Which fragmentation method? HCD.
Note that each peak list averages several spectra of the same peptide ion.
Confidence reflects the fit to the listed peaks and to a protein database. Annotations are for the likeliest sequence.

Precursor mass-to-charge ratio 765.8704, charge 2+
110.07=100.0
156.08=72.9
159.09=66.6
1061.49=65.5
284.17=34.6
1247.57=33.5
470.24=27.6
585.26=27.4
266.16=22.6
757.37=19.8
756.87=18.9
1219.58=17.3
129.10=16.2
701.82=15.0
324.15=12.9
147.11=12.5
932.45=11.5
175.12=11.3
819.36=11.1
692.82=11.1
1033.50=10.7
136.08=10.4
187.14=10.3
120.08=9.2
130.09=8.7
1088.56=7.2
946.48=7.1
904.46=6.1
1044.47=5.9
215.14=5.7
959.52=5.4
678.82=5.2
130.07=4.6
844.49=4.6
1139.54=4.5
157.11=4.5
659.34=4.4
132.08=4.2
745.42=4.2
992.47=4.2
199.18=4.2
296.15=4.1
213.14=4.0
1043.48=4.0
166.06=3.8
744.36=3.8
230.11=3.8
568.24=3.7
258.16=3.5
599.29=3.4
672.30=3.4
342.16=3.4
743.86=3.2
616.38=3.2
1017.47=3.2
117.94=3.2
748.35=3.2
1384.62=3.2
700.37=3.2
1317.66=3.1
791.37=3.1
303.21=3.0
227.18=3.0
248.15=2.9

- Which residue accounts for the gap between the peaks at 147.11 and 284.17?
  The gap equals 137.06 and corresponds to histidine (H), which has a residue mass of 137.06.

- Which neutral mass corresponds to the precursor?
  By the relation M = (m/z − 1.00728) × 2, M is 1529.726 Da.

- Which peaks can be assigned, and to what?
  [(110.07, "H immonium"), (120.08, "F immonium"), (129.10, "y1-H2O"), (130.09, "y1-NH3"), (147.11, "y1"), (159.09, "W immonium"), (258.16, "b2"), (266.16, "y2-H2O"), (284.17, "y2"), (296.15, "internal WH-CO"), (324.15, "internal WH"), (470.24, "b4"), (568.24, "b5-NH3"), (585.26, "b5"), (599.29, "y4"), (672.30, "b6"), (678.82, "y11-H2O++"), (692.82, "b11++"), (756.87, "p-H2O++"), (757.37, "p-NH3++"), (791.37, "a7"), (819.36, "b7"), (904.46, "a8"), (932.45, "b8"), (946.48, "y7"), (1033.50, "a9"), (1043.48, "b9-H2O"), (1044.47, "b9-NH3"), (1061.49, "b9"), (1219.58, "a10"), (1247.57, "b10"), (1384.62, "b11")]

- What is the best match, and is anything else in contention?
  RTPDDSFLEWHK
Probability: 0.99